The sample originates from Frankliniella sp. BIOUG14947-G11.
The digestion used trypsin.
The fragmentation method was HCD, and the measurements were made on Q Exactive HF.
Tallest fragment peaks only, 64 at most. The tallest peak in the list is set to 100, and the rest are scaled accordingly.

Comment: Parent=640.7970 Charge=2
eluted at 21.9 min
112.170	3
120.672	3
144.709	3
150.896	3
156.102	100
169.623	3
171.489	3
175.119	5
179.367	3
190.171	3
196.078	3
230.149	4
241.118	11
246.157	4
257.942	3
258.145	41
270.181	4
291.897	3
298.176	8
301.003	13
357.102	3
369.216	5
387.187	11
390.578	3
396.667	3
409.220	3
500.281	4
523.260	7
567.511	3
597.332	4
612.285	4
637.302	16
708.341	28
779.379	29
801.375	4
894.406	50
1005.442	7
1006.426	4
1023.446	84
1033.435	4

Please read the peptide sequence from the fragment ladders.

Precursor record: m/z 640.7970 | charge 2+ | neutral mass 1279.579 Da.

y series from the C-terminal end, starting value H2O + H+ (19.018):
y1 175.119: +156.101 = R
y2 246.157: +71.038 = A
y3 409.220: +163.063 = Y
y4 523.260: +114.040 = N
y5 637.302: +114.042 = N
y6 708.341: +71.039 = A
y7 779.379: +71.038 = A
y8 894.406: +115.027 = D
y9 1023.446: +129.040 = E
Taking the last y ion from MH+ leaves 257.14 = perhaps E + K, or R + T (order unknown)

The b-ion series, read from the N-terminus, with a start of 1.007 (one proton):
b2 258.145: +257.138 = perhaps E + K, or R + T (order unknown)
b3 387.187: +129.042 = E

Reading, N- to C-terminus: [257.138]EDAANNYAR (unresolved stretches are given as masses).

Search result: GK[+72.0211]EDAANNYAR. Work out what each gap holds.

257.138 Da is GK[+72.0211], whose residues add up to 257.138.
Its calculated mass is 1279.579 Da, and the precursor gives 1279.579.

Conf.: 90%
Assigned peaks: y1+ (175.119), y2+ (246.157), y3+ (409.220), y4+ (523.260), y5+ (637.302), y6+ (708.341), y7+ (779.379), y8+ (894.406), y9+ (1023.446), y10++ (612.285), b2+ (258.145), b3+ (387.187), y9-H2O+ (1005.442), y9-NH3+ (1006.426), b2-NH3+ (241.118), a2+ (230.149)